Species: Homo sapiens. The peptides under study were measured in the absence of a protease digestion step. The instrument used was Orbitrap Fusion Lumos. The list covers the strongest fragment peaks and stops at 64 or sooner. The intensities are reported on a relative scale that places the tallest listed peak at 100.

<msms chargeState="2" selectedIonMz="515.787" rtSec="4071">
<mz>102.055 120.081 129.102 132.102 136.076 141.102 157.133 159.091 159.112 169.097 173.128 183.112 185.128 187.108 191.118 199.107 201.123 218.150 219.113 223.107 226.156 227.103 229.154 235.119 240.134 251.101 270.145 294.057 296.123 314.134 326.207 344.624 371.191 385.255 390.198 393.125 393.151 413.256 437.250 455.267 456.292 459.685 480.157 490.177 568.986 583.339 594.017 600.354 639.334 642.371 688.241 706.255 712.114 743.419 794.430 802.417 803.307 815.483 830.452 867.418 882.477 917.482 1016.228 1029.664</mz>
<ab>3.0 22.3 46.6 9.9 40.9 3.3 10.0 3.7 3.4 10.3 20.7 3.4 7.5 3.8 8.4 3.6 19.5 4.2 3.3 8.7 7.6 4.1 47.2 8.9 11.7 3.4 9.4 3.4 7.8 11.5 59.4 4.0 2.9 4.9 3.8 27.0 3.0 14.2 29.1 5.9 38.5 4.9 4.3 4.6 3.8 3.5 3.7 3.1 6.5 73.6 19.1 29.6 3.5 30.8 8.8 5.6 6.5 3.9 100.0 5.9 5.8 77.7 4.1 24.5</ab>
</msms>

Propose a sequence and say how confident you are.
LSSTWARPL (99%)

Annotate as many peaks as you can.
y1 at 132.102, y2 at 229.154, y3 at 385.255, y4 at 456.292, y5 at 642.371, y6 at 743.419, y7 at 830.452, y8 at 917.482, b2 at 201.123, b7 at 802.417, b2-H2O at 183.112, b3-H2O at 270.145, b4-H2O at 371.191, a2 at 173.128, immonium W at 159.091

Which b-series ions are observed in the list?
b2 and b7.

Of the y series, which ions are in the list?
y1, y2, y3, y4, y5, y6, y7 and y8.